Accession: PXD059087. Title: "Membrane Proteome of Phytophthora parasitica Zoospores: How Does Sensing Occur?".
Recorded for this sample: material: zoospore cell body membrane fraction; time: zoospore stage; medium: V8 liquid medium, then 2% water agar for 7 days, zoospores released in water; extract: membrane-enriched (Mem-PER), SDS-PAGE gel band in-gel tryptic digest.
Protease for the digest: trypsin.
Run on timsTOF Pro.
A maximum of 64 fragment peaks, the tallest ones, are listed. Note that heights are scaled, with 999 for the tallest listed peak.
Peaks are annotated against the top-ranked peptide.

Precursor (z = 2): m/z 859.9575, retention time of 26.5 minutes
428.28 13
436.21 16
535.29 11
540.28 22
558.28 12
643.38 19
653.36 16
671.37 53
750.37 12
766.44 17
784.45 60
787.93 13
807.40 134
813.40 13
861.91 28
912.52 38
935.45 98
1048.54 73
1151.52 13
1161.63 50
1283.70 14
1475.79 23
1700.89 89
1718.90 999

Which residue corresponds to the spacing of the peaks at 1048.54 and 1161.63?
The peaks are 113.09 apart, matching leucine or isoleucine (L/I) with residue mass 113.08.

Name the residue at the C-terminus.
It is arginine (R).

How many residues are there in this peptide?
The peptide has 19 residues.

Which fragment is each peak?
m/z 436.21: y4
m/z 535.29: y5
m/z 750.37: y8
m/z 807.40: y9
m/z 935.45: y10
m/z 1048.54: y11
m/z 1161.63: y12
m/z 1475.79: y16
m/z 787.93: y17^2
m/z 558.28: b7
m/z 671.37: b8
m/z 784.45: b9
m/z 912.52: b10
m/z 1283.70: b15
m/z 540.28: b7-H2O
m/z 653.36: b8-H2O
m/z 766.44: b9-H2O
m/z 643.38: a8
m/z 1718.90: precursor

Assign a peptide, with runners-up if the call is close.
SGVGGSILLQGGSAVSSSR - secure, 99%

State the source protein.
Uncharacterized protein (AM587_10008587, A0A0W8DW95), residues 444 to 462; the same sequence is also encoded elsewhere (other genes: 3).

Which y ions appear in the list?
y4, y5, y8, y9, y10, y11, y12, y16 and y17.